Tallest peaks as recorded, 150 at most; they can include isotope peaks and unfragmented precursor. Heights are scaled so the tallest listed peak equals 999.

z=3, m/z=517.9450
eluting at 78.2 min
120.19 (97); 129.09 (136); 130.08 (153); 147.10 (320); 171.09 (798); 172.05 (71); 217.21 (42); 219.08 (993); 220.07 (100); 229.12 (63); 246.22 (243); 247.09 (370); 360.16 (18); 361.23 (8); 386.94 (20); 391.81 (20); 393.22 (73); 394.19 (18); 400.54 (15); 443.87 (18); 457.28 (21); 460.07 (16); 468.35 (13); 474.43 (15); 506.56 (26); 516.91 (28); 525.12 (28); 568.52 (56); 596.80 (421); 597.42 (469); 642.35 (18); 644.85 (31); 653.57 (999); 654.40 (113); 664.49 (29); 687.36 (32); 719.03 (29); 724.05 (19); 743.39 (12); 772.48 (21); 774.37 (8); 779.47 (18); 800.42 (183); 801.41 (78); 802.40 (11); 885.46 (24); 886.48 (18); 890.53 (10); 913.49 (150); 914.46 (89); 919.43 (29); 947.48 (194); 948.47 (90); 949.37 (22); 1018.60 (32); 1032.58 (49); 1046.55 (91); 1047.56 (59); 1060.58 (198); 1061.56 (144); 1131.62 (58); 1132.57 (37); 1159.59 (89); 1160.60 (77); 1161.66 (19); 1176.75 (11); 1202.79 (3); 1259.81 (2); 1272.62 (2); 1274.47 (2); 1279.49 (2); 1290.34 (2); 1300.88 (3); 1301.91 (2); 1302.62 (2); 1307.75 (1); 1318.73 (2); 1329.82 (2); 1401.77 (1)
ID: DMLGSLRDSALFVK (high, 99%)
Mods: none
Formula: C68H114N18O21S
Calculated mass: 1550.8127 Da
Error: +0.3 ppm
Matched intensity: 58%
Bonds covered: 11 of 13
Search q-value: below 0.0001
Protein match: Cdc42 effector protein 4 (CDC42EP4, Q9H3Q1)
Organism: Homo sapiens
Order taken from the database: L6-R7, S9-A10
Assigned peaks:
F immonium	120.19
y1-H2O	129.09
y1-NH3	130.08
y1	147.10
a2	219.08
y2	246.22
b2	247.09
y3	393.22
y3 13C	394.19
y9(2+)	525.12
y10(2+)	568.52
y11(2+)	596.80
y12(2+)	653.57
y6	664.49
y13(2+)	719.03
y7	779.47
a9	947.48
b10	1046.55
b10 13C	1047.56
b11	1159.59
b11 13C	1160.60

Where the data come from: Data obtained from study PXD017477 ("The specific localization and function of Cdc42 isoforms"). Source organism: Homo sapiens. The study asks whether the two splice isoforms of CDC42, the ubiquitous (CDC42u) and the brain isoform (CDC42b), bind different partners. GFP-tagged constitutively active forms of each isoform, and a GFP-only control, were expressed in HEK cells and pulled down with GFP-Trap beads. Co-precipitated proteins were identified by LC-MS/MS with 4 replicates per condition. The sample: strain: HEK; material: cell lysate; extract: GFP-Trap immunoprecipitation, on-bead trypsin/LysC digest; time: 2 days after transfection. enzyme=trypsin. Run on Orbitrap Fusion, fragmented with HCD. Low-resolution MS/MS; allow 0.5 m/z on fragment masses.